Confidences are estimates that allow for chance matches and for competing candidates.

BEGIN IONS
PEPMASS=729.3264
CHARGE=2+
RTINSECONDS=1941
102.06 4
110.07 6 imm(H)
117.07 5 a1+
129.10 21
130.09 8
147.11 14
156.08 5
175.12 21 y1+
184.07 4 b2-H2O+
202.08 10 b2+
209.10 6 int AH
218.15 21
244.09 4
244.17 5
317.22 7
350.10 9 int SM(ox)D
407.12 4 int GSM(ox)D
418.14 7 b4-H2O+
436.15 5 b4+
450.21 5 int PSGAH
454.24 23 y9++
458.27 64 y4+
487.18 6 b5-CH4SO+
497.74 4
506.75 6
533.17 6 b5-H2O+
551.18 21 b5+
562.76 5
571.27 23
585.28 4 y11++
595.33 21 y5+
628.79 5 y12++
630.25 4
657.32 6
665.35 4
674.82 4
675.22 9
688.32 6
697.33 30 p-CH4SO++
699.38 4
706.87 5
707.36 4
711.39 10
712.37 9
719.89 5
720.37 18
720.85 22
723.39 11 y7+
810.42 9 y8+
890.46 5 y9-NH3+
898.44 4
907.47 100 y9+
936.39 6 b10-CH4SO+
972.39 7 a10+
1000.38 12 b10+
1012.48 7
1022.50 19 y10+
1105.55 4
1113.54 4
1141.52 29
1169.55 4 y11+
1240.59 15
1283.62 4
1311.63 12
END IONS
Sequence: (cam)-SGSM(ox)DPSGAHPSVR (65%)
Neutral mass: 1456.638 Da

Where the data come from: The sample comes from Homo sapiens. Sample details: material: anti-Flag immunoprecipitate from whole-cell lysate; extract: Flag affinity pull-down, SDS-PAGE gel bands. The digesting enzyme was trypsin. Instrument: Q Exactive HF, HCD.